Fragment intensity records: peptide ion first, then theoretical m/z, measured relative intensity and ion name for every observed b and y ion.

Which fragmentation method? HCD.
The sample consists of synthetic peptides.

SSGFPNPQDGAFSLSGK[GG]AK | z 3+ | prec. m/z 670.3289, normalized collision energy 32
    147.113=15 <y1>
    175.071=11 <b2>
    232.093=17 <b3>
    379.161=10 <b4>
    460.288=13 <y3>
    517.309=43 <y4>
    590.257=10 <b6>
    604.341=100 <y5>
    661.839=5 <y12(2+)>
    710.365=49 <y13(2+)>
    717.425=25 <y6>
    767.386=10 <y14(2+)>
    804.457=37 <y7>
    815.913=13 <y15(2+)>
    896.418=7 <b17(2+)>
    951.526=19 <y8>
    987.417=11 <b10>
    1058.454=15 <b11>
    1079.584=8 <y10>
    1194.611=10 <y11>
    1419.723=10 <y13>

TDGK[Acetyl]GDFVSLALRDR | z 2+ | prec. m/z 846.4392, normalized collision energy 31
    175.119=15 <y1>
    290.146=2 <y2>
    444.209=3 <b4>
    538.814=37 <y9(2+)>
    616.257=3 <b6>
    624.838=2 <y11(2+)>
    630.368=1 <y5>
    709.891=2 <y12(2+)>
    738.402=100 <y13(2+)>
    795.915=2 <y14(2+)>
    830.484=3 <y7>
    929.553=2 <y8>
    1076.621=3 <y9>
    1248.670=1 <y11>
    1517.759=7 <b14>

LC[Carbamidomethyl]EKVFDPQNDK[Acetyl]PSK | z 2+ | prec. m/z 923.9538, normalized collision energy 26
    147.113=2 <y1>
    274.122=9 <b2>
    331.198=32 <y3>
    403.165=13 <b3>
    501.303=18 <y4>
    531.260=12 <b4>
    616.330=2 <y5>
    630.328=33 <b5>
    722.875=12 <y12(2+)>
    730.373=5 <y6>
    758.859=2 <b12(2+)>
    777.396=15 <b6>
    787.396=12 <y13(2+)>
    867.412=9 <y14(2+)>
    892.423=71 <b7>
    955.484=100 <y8>
    1070.511=22 <y9>
    1117.535=2 <b9>
    1217.580=46 <y10>
    1316.648=18 <y11>
    1346.604=9 <b11>
    1444.743=2 <y12>
    1516.710=16 <b12>
    1573.786=3 <y13>

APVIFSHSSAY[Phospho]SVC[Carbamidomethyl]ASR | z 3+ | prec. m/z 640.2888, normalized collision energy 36
    169.097=93 <b2>
    175.119=27 <y1>
    262.151=5 <y2>
    268.166=40 <b3>
    333.188=22 <y3>
    493.219=69 <y4>
    592.287=23 <y5>
    652.758=51 <y11(2+)>
    679.319=50 <y6>
    696.274=41 <y12(2+)>
    769.808=53 <y13(2+)>
    826.350=53 <y14(2+)>
    875.885=22 <y15(2+)>
    922.349=46 <y7>
    993.386=41 <y8>
    1080.418=78 <y9>
    1167.450=100 <y10>
    1304.509=9 <y11>
    1391.541=9 <y12>

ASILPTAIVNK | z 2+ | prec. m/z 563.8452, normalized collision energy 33
    147.113=2 <y1>
    159.076=4 <b2>
    261.156=8 <y2>
    272.160=25 <b3>
    360.224=13 <y3>
    371.727=21 <y7(2+)>
    385.245=4 <b4>
    428.269=3 <y8(2+)>
    473.308=5 <y4>
    482.297=13 <b5>
    544.345=7 <y5>
    645.393=7 <y6>
    742.446=100 <y7>
    855.530=17 <y8>
    968.614=3 <y9>

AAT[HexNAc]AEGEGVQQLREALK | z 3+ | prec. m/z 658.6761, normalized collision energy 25
    143.081=25 <b2>
    147.113=13 <y1>
    260.197=10 <y2>
    331.234=5 <y3>
    460.277=3 <y4>
    571.338=4 <y10(2+)>
    616.378=4 <y5>
    635.859=4 <y11(2+)>
    664.370=81 <y12(2+)>
    728.891=100 <y13(2+)>
    764.410=81 <y14(2+)>
    985.579=9 <y8>
    1141.669=13 <y10>
    1270.711=3 <y11>
    1327.733=7 <y12>